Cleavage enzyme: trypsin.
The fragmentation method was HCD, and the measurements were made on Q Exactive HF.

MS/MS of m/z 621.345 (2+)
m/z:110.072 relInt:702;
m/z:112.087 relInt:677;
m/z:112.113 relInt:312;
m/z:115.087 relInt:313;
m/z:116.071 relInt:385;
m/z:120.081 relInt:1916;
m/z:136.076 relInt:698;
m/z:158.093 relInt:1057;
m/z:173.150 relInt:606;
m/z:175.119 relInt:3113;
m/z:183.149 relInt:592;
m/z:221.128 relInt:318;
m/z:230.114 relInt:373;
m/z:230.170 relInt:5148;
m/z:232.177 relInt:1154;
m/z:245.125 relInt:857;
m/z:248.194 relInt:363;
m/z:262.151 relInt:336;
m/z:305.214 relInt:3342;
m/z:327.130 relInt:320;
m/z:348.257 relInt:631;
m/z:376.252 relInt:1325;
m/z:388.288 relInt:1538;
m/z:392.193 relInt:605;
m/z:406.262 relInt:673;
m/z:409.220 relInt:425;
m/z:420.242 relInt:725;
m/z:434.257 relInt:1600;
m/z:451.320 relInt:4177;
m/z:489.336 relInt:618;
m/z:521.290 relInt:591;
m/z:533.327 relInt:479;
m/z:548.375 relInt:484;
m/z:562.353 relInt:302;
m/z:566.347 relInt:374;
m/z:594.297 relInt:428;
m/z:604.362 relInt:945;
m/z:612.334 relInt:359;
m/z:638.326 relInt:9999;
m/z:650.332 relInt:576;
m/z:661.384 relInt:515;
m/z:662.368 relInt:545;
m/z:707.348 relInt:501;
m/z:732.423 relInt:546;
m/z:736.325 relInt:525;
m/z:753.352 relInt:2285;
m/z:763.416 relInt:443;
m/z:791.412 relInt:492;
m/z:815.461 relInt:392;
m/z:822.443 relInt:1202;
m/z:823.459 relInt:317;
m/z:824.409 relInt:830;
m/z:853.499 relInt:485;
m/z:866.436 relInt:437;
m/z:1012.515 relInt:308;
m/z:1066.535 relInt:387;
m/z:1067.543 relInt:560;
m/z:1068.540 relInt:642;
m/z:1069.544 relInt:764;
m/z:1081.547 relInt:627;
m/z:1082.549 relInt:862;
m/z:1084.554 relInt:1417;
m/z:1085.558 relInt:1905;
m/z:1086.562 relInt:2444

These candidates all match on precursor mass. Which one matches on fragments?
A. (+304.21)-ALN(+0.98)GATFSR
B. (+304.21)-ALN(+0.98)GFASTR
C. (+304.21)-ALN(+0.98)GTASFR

Selected: A, (+304.21)-ALN(+0.98)GATFSR.

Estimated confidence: confident
Annotation:
112.087 → immonium R-NH3
120.081 → immonium F
158.093 → y1-NH3+
175.119 → y1+
230.114 → internal GAT
245.125 → y2-NH3+
262.151 → y2+
305.214 → intact tag
348.257 → a1+
376.252 → b1+
392.193 → y3-NH3+
409.220 → y3+
489.336 → b2+
604.362 → b3+
612.334 → p-H2O++
638.326 → y6+
661.384 → b4+
732.423 → b5+
736.325 → y7-NH3+
753.352 → y7+
815.461 → b6-H2O+
866.436 → y8+